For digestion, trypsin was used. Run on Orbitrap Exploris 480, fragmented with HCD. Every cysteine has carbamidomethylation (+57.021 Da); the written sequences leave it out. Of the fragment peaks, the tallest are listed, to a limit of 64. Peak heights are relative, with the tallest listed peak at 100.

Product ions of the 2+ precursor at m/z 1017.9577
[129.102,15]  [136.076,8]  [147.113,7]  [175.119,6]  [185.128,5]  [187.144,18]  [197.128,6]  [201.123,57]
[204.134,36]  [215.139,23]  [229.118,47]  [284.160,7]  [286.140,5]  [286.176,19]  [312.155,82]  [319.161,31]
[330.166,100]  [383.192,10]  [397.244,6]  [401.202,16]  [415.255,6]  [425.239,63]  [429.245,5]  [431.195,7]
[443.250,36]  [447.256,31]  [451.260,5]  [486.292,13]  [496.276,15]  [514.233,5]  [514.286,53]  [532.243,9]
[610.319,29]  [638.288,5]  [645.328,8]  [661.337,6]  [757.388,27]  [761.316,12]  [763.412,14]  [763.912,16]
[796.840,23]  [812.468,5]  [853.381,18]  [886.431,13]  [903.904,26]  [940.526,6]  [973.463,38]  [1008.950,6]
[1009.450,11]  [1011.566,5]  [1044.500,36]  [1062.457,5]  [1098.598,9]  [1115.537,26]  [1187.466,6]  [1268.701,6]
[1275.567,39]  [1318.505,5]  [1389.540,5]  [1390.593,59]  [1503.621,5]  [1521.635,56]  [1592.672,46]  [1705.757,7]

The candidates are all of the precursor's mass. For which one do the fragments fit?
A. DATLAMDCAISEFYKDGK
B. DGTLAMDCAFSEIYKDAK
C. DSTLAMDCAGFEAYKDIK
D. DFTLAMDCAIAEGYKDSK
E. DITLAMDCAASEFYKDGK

E, peptide DITLAMDCAASEFYKDGK. Series b and y, matched ions: 10 for A, 1 for B, 1 for C, 1 for D and 26 for E.

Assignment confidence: very strong
Explained peaks: [(129.102, "y1-H2O"), (136.076, "Y immonium"), (147.113, "y1"), (185.128, "int. LA"), (187.144, "int. IT-CO"), (197.128, "int. IT-H2O"), (201.123, "a2"), (204.134, "y2"), (215.139, "int. IT"), (229.118, "b2"), (286.176, "int. TLA"), (312.155, "b3-H2O"), (319.161, "y3"), (330.166, "b3"), (415.255, "a4"), (425.239, "b4-H2O"), (429.245, "y4-H2O"), (431.195, "int. LAMD"), (443.250, "b4"), (447.256, "y4"), (486.292, "a5"), (496.276, "b5-H2O"), (514.286, "b5"), (610.319, "y5"), (638.288, "y11++"), (645.328, "b6"), (757.388, "y6"), (761.316, "y13++"), (796.840, "y14++"), (853.381, "y15++"), (886.431, "y7"), (903.904, "y16++"), (973.463, "y8"), (1008.950, "precursor-H2O++"), (1009.450, "precursor-NH3++"), (1044.500, "y9"), (1062.457, "b10"), (1115.537, "y10"), (1275.567, "y11"), (1390.593, "y12"), (1503.621, "y13-H2O"), (1521.635, "y13"), (1592.672, "y14"), (1705.757, "y15")]